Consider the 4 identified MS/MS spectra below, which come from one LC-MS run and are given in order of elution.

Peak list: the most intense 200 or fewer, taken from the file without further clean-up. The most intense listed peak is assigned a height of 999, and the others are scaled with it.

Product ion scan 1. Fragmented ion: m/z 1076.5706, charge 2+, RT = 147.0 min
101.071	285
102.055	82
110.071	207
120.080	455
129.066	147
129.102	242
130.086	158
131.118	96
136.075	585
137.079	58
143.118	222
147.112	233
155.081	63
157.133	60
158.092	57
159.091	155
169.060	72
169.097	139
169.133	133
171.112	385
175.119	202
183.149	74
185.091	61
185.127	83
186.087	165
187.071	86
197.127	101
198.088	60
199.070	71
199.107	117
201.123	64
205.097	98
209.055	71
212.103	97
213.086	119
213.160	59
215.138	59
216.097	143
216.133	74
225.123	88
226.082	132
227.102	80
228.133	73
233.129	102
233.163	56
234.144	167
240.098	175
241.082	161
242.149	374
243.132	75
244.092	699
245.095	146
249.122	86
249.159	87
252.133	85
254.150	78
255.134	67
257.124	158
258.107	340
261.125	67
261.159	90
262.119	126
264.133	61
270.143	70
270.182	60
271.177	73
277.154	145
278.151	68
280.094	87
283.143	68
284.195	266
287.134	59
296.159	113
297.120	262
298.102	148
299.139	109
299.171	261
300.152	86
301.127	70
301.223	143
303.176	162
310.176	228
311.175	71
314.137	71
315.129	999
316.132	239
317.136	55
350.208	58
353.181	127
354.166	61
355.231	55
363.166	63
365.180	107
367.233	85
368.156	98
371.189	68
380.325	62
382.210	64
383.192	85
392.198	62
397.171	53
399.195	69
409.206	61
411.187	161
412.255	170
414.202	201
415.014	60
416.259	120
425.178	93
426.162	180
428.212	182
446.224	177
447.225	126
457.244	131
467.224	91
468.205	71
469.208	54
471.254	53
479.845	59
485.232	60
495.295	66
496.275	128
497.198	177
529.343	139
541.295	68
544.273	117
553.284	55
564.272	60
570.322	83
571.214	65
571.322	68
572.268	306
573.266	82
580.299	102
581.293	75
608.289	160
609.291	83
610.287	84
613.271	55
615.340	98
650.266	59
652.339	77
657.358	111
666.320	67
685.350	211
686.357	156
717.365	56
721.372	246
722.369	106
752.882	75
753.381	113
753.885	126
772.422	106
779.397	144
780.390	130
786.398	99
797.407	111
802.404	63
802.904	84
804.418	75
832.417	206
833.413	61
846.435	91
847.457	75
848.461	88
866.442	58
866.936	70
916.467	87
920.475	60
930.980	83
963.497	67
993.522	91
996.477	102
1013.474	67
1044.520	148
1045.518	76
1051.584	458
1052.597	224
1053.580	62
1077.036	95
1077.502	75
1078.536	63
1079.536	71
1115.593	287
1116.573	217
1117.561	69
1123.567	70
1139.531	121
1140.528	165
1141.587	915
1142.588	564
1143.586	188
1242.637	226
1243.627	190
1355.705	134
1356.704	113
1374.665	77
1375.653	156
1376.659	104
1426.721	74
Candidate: LGLQEGQALTPPTFELFYK
Match probability: 0.99
Mods: none
Assigned peaks: 315.129 -> int QEG | 1141.587 -> y9 | 136.075 -> immonium Y | 1142.588 -> y9 isotope | 120.080 -> immonium F | 171.112 -> b2 | 572.268 -> int PPTFE | 101.071 -> immonium Q | 284.195 -> b3 | 297.120 -> int QEG-H2O | 299.171 -> int GLQ | 129.102 -> y1-H2O | 316.132 -> int QEG isotope | 147.112 -> y1 | 310.176 -> y2 | 1242.637 -> y10 | 143.118 -> a2 | 685.350 -> int PPTFEL | 1143.586 -> y9 2nd isotope | 428.212 -> int GLQE | 412.255 -> b4 | 130.086 -> y1-NH3 | 257.124 -> int GQA | 686.357 -> int PPTFEL isotope | 779.397 -> b8-H2O | 1355.705 -> y11 | 457.244 -> y3 | 780.390 -> b8-NH3 | 353.181 -> int LQE-H2O | 296.159 -> int TPP | 1356.704 -> y11 isotope | 797.407 -> b8 | 580.299 -> b6-H2O | 993.522 -> b10-H2O | 846.435 -> y6 | 570.322 -> y4 | 102.055 -> immonium E | 573.266 -> int PPTFE isotope | 581.293 -> b6-NH3 | 1123.567 -> y9-H2O | 371.189 -> int LQE | 278.151 -> int TPP-H2O | 541.295 -> b5 | 137.079 -> immonium Y isotope | 317.136 -> int QEG 2nd isotope

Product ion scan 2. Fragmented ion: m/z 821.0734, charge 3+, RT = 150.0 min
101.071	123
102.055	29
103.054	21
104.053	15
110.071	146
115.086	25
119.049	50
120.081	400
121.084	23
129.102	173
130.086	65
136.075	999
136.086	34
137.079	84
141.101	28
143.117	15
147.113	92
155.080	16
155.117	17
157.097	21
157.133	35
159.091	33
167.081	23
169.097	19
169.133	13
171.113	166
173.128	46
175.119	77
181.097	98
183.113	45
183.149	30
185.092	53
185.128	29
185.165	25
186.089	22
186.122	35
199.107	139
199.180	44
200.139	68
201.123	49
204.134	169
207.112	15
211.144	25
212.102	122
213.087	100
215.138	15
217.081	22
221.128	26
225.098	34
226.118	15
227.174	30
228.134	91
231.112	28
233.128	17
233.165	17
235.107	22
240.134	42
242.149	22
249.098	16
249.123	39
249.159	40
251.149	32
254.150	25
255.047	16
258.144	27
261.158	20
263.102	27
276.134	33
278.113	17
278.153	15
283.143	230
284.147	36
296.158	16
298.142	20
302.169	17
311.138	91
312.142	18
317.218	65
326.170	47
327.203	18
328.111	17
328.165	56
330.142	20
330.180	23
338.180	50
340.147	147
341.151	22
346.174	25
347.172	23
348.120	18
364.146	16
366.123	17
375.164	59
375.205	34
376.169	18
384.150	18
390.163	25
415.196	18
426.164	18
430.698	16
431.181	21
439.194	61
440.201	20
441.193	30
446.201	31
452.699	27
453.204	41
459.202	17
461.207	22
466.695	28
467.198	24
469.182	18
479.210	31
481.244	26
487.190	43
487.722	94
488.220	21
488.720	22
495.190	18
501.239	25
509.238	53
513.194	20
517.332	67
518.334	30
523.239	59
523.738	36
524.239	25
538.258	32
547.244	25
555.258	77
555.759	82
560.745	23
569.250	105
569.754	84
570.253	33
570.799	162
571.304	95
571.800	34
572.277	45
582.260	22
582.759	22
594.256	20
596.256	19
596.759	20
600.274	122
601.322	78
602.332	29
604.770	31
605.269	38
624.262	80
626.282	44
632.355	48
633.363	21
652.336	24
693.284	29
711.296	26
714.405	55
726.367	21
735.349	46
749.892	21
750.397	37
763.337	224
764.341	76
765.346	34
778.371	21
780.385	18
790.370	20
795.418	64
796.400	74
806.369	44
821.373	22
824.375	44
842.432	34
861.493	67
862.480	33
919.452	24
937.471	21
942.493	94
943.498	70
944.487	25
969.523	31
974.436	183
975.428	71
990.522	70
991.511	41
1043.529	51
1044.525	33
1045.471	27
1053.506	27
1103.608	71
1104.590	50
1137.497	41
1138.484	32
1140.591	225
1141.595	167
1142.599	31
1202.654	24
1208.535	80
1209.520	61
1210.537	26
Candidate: FDSHLYPNYAIPTFYDSLIGK
Match probability: 0.99
Mods: none
Assigned peaks: 136.075 -> immonium Y | 120.081 -> immonium F | 283.143 -> int FY-CO | 1140.591 -> y10 | 763.337 -> b6 | 974.436 -> b8 | 129.102 -> y1-H2O | 204.134 -> y2 | 1141.595 -> y10 isotope | 171.113 -> int IG | 570.799 -> y10^2+ | 110.071 -> immonium H | 199.107 -> int PT | 600.274 -> b5 | 212.102 -> int PN | 569.250 -> b9^2+ | 181.097 -> int PT-H2O | 571.304 -> y10^2+ isotope | 942.493 -> y8 | 487.722 -> b8^2+ | 147.113 -> y1 | 311.138 -> int FY | 569.754 -> b9^2+ isotope | 137.079 -> immonium Y isotope | 624.262 -> int PTFYD | 1208.535 -> b10 | 764.341 -> b6 isotope | 943.498 -> y8 isotope | 517.332 -> y5 | 317.218 -> y3 | 130.086 -> y1-NH3 | 795.418 -> y7 | 375.164 -> int YPN | 328.165 -> int PTF-H2O | 509.238 -> int PTFY | 1043.529 -> y9 | 338.180 -> int SHL | 201.123 -> int SL | 632.355 -> y6 | 735.349 -> a6 | 173.128 -> int SL-CO | 572.277 -> a5 | 183.113 -> int SL-H2O | 199.180 -> int LI-CO | 487.190 -> b4 | 1137.497 -> b9 | 249.123 -> int TF | 605.269 -> b10^2+ isotope | 284.147 -> int FY-CO isotope | 186.122 -> y2-H2O | 157.133 -> int AI-CO | 225.098 -> int SH | 765.346 -> b6 2nd isotope | 570.253 -> b9^2+ 2nd isotope | 1044.525 -> y9 isotope | 251.149 -> int HL | 479.210 -> b8-NH3^2+ | 1142.599 -> y10 2nd isotope | 446.201 -> int PNYA | 604.770 -> b10^2+ | 183.149 -> int IP-CO | 518.334 -> y5 isotope | 227.174 -> int LI | 185.128 -> int AI | 231.112 -> int TF-H2O | 263.102 -> b2 | 221.128 -> int TF-CO | 711.296 -> int PTFYDS | 211.144 -> int IP | 346.174 -> int PTF | 121.084 -> immonium F isotope | 560.745 -> b9-NH3^2+ | 582.260 -> b5-H2O | 235.107 -> a2 | 488.720 -> b8^2+ 2nd isotope | 633.363 -> y6 isotope | 488.220 -> b8^2+ isotope | 596.759 -> b10-NH3^2+ isotope | 513.194 -> int FYDS | 596.256 -> b10-NH3^2+ | 312.142 -> int FY isotope | 376.169 -> int YPN isotope | 469.182 -> b4-H2O | 426.164 -> int FYD | 278.113 -> int NY | 430.698 -> b7^2+ | 143.117 -> int IG-CO

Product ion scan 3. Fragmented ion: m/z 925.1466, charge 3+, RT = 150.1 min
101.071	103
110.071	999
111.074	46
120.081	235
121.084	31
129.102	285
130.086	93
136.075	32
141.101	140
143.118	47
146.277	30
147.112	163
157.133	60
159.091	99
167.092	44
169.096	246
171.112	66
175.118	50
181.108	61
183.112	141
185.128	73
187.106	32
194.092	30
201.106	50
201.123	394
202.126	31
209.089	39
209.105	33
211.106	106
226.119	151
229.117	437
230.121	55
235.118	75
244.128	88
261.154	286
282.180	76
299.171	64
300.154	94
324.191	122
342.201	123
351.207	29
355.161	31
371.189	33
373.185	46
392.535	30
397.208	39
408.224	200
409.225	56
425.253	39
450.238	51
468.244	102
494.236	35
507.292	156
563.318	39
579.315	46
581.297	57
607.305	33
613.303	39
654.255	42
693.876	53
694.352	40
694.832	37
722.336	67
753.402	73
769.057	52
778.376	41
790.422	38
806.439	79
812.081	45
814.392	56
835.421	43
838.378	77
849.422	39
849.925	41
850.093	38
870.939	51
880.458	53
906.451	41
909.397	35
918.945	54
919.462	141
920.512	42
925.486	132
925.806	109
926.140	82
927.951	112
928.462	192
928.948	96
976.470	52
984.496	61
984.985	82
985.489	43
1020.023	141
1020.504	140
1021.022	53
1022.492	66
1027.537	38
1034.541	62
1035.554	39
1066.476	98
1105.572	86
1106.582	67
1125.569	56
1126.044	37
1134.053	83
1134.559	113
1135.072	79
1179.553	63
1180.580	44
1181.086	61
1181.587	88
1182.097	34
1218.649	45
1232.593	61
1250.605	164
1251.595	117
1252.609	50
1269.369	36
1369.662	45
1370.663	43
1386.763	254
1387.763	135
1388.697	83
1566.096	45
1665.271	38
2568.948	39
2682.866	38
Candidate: EVLAGHDGTWIAHPAIADIALDVFNK
Match probability: 0.99
Mods: none
Assigned peaks: 110.071 -> immonium H | 229.117 -> b2 | 201.123 -> a2 | 261.154 -> y2 | 129.102 -> y1-H2O | 1386.763 -> y13 | 169.096 -> int PA | 120.081 -> immonium F | 408.224 -> y3 | 1250.605 -> b12 | 147.112 -> y1 | 507.292 -> y4 | 1020.023 -> b20^2+ | 919.462 -> prec-NH3^3+ | 141.101 -> int PA-CO | 1387.763 -> y13 isotope | 342.201 -> b3 | 324.191 -> b3-H2O | 1134.559 -> b22^2+ isotope | 927.951 -> b18^2+ | 211.106 -> b2-H2O | 468.244 -> int PAIAD | 159.091 -> immonium W | 1066.476 -> b10 | 300.154 -> int IAD | 130.086 -> y1-NH3 | 244.128 -> y2-NH3 | 1105.572 -> y10 | 1134.053 -> b22^2+ | 806.439 -> y7 | 282.180 -> int PAI | 235.118 -> int HP | 185.128 -> int LA | 753.402 -> y14-H2O^2+ | 1106.582 -> y10 isotope | 722.336 -> b7 | 1179.553 -> b11 | 1034.541 -> y9 | 1232.593 -> b12-H2O | 984.496 -> b19^2+ | 157.133 -> int LA-CO | 581.297 -> b11-H2O^2+ | 409.225 -> y3 isotope | 230.121 -> b2 isotope | 918.945 -> b18-H2O^2+ | 693.876 -> y13^2+ | 111.074 -> immonium H isotope | 1218.649 -> y11 | 1369.662 -> b13-H2O | 1370.663 -> b13-H2O isotope | 778.376 -> b15^2+ | 694.352 -> b13^2+ | 371.189 -> int AIAD | 607.305 -> b6 | 202.126 -> a2 isotope | 121.084 -> immonium F isotope

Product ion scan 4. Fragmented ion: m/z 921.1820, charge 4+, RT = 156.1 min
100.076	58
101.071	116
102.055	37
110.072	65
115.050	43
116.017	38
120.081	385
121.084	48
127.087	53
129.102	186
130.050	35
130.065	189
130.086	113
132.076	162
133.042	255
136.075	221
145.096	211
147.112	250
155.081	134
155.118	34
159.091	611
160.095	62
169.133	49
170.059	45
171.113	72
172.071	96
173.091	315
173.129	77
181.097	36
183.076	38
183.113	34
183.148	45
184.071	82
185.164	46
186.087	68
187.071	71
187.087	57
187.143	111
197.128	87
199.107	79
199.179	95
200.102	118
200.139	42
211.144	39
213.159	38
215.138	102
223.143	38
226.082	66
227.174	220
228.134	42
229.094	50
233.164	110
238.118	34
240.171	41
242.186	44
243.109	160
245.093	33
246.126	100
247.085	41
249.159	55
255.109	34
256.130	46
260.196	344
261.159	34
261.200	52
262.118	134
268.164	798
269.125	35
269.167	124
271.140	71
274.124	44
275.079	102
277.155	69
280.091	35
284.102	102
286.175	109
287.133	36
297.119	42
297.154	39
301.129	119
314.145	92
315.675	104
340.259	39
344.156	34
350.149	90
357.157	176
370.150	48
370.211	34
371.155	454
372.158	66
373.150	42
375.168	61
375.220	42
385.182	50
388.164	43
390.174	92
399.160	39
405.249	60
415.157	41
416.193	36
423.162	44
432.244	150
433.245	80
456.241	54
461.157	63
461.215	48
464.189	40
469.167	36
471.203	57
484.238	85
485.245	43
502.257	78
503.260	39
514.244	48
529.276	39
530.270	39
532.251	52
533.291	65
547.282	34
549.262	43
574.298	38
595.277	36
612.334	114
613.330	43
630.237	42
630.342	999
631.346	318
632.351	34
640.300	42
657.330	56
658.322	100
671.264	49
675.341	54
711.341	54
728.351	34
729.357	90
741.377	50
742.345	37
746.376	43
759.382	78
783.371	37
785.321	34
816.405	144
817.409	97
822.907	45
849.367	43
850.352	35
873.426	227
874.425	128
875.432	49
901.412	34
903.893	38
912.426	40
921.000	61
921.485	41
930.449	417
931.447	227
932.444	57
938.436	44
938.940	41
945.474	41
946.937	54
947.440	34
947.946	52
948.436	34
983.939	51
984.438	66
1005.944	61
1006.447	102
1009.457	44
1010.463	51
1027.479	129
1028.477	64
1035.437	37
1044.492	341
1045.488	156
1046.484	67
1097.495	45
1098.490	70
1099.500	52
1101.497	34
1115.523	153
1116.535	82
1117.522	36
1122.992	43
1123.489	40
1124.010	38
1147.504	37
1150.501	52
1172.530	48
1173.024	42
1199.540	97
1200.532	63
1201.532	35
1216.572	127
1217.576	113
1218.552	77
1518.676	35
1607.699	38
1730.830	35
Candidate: ATIFNQAAQVWNHTFYWNC(+57.02)LTANGGGEPTGDLK
Match probability: 0.99
Mods: carbamidomethylation on C19
Assigned peaks: 630.342 -> y6 | 268.164 -> b3-H2O | 159.091 -> immonium W | 371.155 -> int PTGD | 930.449 -> y10 | 120.081 -> immonium F | 260.196 -> y2 | 1044.492 -> y11 | 631.346 -> y6 isotope | 173.091 -> b2 | 133.042 -> immonium C(cam) | 147.112 -> y1 | 873.426 -> y9 | 931.447 -> y10 isotope | 136.075 -> immonium Y | 145.096 -> a2 | 129.102 -> y1-H2O | 357.157 -> int C(+57.02)LT-H2O | 243.109 -> int NQ | 1045.488 -> y11 isotope | 1115.523 -> y12 | 432.244 -> y4 | 816.405 -> y8 | 155.081 -> b2-H2O | 262.118 -> int FN | 874.425 -> y9 isotope | 1216.572 -> y13 | 269.167 -> b3-H2O isotope | 301.129 -> int WN | 200.102 -> int QA | 101.071 -> immonium Q | 612.334 -> y6-H2O | 130.086 -> y1-NH3 | 1217.576 -> y13 isotope | 187.143 -> int TI-CO | 233.164 -> int IF-CO | 286.175 -> b3 | 315.675 -> y6^2+ | 275.079 -> int NC(+57.02) | 215.138 -> int TI | 658.322 -> b6-NH3 | 817.409 -> y8 isotope | 1199.540 -> y13-NH3 | 172.071 -> int NG | 314.145 -> int NQA | 390.174 -> int FNQ | 350.149 -> int YW | 729.357 -> b7-NH3 | 197.128 -> int TI-H2O | 484.238 -> int PTGDL | 1116.535 -> y12 isotope | 433.245 -> y4 isotope | 199.107 -> int PT | 759.382 -> y7 | 171.113 -> int PT-CO | 187.071 -> int GE | 271.140 -> int QAA | 186.087 -> int AN | 1046.484 -> y11 2nd isotope | 372.158 -> int PTGD isotope | 110.072 -> immonium H | 533.291 -> y5 | 461.157 -> int WNC(+57.02) | 160.095 -> immonium W isotope | 375.168 -> int C(+57.02)LT | 932.444 -> y10 2nd isotope | 657.330 -> b6-H2O | 675.341 -> b6 | 261.200 -> y2 isotope | 385.182 -> int NQAA | 229.094 -> int NGG | 875.432 -> y9 2nd isotope | 121.084 -> immonium F isotope | 461.215 -> int FNQA | 256.130 -> int PTG | 242.186 -> y2-H2O | 938.436 -> b16-NH3^2+ | 485.245 -> int AQVW | 549.262 -> y12-H2O^2+ | 115.050 -> int GG | 746.376 -> b7 | 388.164 -> int NC(+57.02)L | 200.139 -> int QV-CO | 228.134 -> int QV | 375.220 -> y3 | 945.474 -> b9 | 938.940 -> b16-NH3^2+ isotope | 247.085 -> int NC(+57.02)-CO | 464.189 -> int YWN | 529.276 -> b5-H2O | 503.260 -> int IFNQ | 783.371 -> b14-NH3^2+ | 102.055 -> immonium E | 287.133 -> int TAN | 181.097 -> int PT-H2O | 269.125 -> int TAN-H2O | 632.351 -> y6 2nd isotope | 344.156 -> int TANG | 238.118 -> int PTG-H2O | 547.282 -> b5 | 261.159 -> int IF

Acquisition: Proteolysis was carried out with trypsin. The instrument in this experiment was Q Exactive; ions were fragmented by HCD.